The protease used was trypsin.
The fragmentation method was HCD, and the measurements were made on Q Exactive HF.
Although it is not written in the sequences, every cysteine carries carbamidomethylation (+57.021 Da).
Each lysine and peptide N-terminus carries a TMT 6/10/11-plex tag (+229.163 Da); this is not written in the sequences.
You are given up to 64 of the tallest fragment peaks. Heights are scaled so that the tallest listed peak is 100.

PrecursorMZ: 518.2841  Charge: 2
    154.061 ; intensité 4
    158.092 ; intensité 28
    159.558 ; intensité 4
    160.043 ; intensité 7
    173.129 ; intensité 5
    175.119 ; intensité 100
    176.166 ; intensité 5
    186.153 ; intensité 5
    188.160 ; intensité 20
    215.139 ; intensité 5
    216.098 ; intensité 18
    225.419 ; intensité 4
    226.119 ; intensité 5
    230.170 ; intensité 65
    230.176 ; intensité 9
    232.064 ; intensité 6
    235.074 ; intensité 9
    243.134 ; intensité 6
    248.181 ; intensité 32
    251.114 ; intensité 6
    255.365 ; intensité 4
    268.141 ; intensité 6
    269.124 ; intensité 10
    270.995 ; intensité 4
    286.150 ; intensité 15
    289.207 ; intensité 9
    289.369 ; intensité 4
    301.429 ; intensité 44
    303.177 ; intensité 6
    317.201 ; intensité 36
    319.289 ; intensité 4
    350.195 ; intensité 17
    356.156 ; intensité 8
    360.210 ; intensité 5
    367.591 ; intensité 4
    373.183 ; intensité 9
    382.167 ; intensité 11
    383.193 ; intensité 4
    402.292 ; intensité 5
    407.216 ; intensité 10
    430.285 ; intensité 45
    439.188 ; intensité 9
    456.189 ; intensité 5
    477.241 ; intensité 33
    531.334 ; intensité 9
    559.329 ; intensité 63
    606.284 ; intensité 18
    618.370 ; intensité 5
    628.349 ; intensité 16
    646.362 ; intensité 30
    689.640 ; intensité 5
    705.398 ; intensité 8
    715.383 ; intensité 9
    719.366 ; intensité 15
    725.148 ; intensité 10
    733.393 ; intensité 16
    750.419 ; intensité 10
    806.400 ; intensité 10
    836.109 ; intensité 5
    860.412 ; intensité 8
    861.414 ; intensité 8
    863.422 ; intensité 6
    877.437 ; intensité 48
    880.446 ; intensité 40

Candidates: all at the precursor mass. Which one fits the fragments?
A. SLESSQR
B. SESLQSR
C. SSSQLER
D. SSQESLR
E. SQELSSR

The answer is A, SLESSQR. Matched b and y ions stand at 10 for A, 4 for B, 3 for C, 3 for D and 3 for E.

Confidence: secure
Explained peaks:
y1-NH3	158.092
y1	175.119
int. LE-CO	215.139
int. SQ	216.098
tag ion	230.170
int. LE	243.134
y2-NH3	286.150
a1	289.207
y2	303.177
b1	317.201
y3-NH3	373.183
a2	402.292
b2	430.285
y4	477.241
a3	531.334
b3	559.329
y5	606.284
a4	618.370
b4-H2O	628.349
b4	646.362
a5	705.398
b5-H2O	715.383
y6	719.366
b5	733.393